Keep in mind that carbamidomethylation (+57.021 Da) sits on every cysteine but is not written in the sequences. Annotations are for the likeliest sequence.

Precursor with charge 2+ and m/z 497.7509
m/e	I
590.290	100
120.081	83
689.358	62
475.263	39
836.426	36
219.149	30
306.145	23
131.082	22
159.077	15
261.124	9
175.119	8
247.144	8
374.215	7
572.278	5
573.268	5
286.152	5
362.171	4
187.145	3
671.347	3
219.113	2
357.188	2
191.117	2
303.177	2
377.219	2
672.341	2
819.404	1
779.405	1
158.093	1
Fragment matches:
y1 +R: 175.119
y2 +Q: 303.177
y3 +A: 374.215
y4 +T: 475.263
y5 +D: 590.290
y6 +V: 689.358
y7 +F: 836.426
b2 +SA: 159.077
b3 +F: 306.145
y1-NH3: 158.093
y2-NH3: 286.152
y3-NH3: 357.188
y5-H2O: 572.278
y5-NH3: 573.268
y6-H2O: 671.347
y7-NH3: 819.404
a2: 131.082
int(AF-CO): 191.117
int(AF): 219.113
int(FV-CO): 219.149
int(FV): 247.144
int(FVD): 362.171
imm(F): 120.081
Best candidate: SAFVDTAQR 99%
Theoretical neutral mass: 993.4880 Da
Precursor error: -0.7 ppm
Intensity explained: 96%
Bonds covered: 7 of 8
Protein match: Bleomycin hydrolase (BLMH, Q13867)
Position in protein: 116-124
Organism: Homo sapiens
Order taken from the database: S1-A2

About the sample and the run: The sample originates from Homo sapiens. Dissociation method: HCD.